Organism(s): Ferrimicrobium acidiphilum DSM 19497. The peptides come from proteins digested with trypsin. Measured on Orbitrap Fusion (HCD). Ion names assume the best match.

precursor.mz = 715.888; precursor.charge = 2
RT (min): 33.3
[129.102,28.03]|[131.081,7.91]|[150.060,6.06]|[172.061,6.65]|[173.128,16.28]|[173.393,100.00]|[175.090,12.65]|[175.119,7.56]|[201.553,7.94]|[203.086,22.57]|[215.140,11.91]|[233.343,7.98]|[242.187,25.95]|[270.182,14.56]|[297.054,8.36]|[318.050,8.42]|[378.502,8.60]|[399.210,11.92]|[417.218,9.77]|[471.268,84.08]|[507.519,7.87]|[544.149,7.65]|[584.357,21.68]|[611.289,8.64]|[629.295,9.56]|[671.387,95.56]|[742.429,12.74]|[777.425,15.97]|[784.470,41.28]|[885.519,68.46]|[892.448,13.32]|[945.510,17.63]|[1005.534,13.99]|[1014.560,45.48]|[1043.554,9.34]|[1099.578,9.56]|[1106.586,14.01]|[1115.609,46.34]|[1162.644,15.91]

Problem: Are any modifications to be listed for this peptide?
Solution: None to report.

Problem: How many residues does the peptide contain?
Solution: Peptide length = 14 residues.

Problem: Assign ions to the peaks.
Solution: y_1 +R 175.119 | y_5 471.268 | y_6 +I 584.357 | y_7 +S 671.387 | y_8 +I 784.470 | y_9 +T 885.519 | y_10 +E 1014.560 | y_11 +T 1115.609 | b_2 +AM 203.086 | b_4 +LT 417.218 | b_4-H2O 399.210 | b_6-H2O 629.295 | a_2 175.090 | internal-LT 215.140

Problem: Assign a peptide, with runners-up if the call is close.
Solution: AMLTETISIPGAAR (99%)

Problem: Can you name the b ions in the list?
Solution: b2 and b4.

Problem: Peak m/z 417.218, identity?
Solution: The identity of the m/z 417.218 peak is b_4: the first 4 residues (AMLT), charge 1+.

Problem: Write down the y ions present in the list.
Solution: y1, y5, y6, y7, y8, y9, y10 and y11.